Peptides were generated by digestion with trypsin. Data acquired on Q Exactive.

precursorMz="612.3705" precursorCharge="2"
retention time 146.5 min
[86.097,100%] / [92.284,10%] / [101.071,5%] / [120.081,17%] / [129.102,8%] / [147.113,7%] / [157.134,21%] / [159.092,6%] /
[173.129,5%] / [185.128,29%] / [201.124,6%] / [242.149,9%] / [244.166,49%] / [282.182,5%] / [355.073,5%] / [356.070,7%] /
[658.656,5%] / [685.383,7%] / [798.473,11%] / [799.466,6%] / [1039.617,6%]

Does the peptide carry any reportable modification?
No modifications to list.

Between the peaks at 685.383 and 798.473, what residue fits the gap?
The match is leucine or isoleucine (L/I): gap 113.090, residue mass 113.084.

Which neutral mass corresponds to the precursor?
1222.726 Da, found by subtracting 1.00728 from the m/z and multiplying the difference by 2.

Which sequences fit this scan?
#1 LALQLNVIDPK, secure, 99%

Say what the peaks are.
147.113: y1, 244.166: y2, 685.383: y6, 798.473: y7, 1039.617: y9, 185.128: b2, 129.102: y1-H2O, 157.134: a2, 242.149: int LQ, 86.097: imm(L/I), 101.071: imm(Q)

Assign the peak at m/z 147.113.
The ion y1 accounts for m/z 147.113: the last residue (K), charge 1+.